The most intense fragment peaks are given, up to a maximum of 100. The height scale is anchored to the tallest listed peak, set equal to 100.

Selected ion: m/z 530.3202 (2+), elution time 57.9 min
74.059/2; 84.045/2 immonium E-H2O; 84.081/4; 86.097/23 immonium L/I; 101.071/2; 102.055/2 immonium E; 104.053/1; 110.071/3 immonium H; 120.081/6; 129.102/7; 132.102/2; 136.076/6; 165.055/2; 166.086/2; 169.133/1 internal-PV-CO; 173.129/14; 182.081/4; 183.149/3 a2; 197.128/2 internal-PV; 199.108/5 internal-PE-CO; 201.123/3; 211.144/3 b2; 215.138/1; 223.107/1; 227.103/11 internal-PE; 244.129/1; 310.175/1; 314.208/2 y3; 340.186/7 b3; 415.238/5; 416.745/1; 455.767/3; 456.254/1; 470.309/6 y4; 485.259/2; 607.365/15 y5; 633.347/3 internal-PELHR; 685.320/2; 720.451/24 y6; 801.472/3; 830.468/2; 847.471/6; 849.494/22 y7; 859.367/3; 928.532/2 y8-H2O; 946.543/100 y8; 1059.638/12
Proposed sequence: IPELHRPVV (high, 99%)
Modifications: none | Molecular formula: C49H82N14O12 | Calculated monoisotopic mass: 1058.6237 Da | Mass error: +2.1 ppm | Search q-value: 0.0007 | Order not fixed by the main ion series: P7-V9

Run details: In terms of species, the sample is from Homo sapiens. The sample: extract: MHC class I immunoprecipitated peptides. No protease was used to prepare these peptides. The data come from orbitrap.